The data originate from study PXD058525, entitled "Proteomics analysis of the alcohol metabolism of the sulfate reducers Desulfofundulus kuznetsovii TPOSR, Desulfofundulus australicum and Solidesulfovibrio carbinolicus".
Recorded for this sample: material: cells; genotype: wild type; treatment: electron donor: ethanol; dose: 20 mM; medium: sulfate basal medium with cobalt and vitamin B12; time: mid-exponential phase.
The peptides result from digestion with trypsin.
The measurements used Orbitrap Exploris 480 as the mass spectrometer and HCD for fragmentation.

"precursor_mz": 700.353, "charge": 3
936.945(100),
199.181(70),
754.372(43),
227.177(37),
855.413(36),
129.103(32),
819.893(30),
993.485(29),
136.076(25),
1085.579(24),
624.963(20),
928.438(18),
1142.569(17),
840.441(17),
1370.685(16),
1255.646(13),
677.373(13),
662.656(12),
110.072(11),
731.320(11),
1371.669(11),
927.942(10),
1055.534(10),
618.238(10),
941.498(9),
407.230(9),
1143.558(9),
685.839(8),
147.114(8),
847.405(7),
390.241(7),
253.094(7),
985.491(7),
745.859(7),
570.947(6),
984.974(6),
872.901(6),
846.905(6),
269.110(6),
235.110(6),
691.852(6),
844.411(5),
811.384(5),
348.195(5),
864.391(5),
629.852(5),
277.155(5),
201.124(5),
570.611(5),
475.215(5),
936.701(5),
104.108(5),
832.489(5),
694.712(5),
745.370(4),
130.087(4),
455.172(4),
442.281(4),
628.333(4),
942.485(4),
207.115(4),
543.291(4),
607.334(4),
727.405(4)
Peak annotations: 147.11 is y1, 407.23 is y3, 677.37 is y5, 840.44 is y6, 941.50 is y7, 1055.53 is y8, 1142.57 is y9, 1255.65 is y10, 628.33 is y10++, 1370.69 is y11, 685.84 is y11++, 754.37 is y12++, 819.89 is y13++, 855.41 is y14++, 570.61 is y14+++, 936.95 is y15++, 624.96 is y15+++, 993.49 is y16++, 662.66 is y16+++, 227.18 is b2, 390.24 is b3, 844.41 is b7, 129.10 is y1-H2O, 130.09 is y1-NH3, 745.37 is y12-H2O++, 745.86 is y12-NH3++, 811.38 is y13-NH3++, 927.94 is y15-H2O++, 928.44 is y15-NH3++, 984.97 is y16-NH3++, 199.18 is a2, 201.12 is internal LS, 207.12 is internal YA-CO, 235.11 is internal YA, 253.09 is internal HD, 269.11 is internal MH, 277.16 is internal LY, 348.20 is internal LYA, 455.17 is internal AMHD, 110.07 is Imm-H, 136.08 is Imm-Y, 570.95 is y14+++ 13C
Hits:
- ILYAMHDLSNTYNRPYK, 99%
PTMs: none
Theoretical neutral mass: 2098.0306 Da
Cleavages seen: 14 of 16
Precursor neutral mass: 2098.037 Da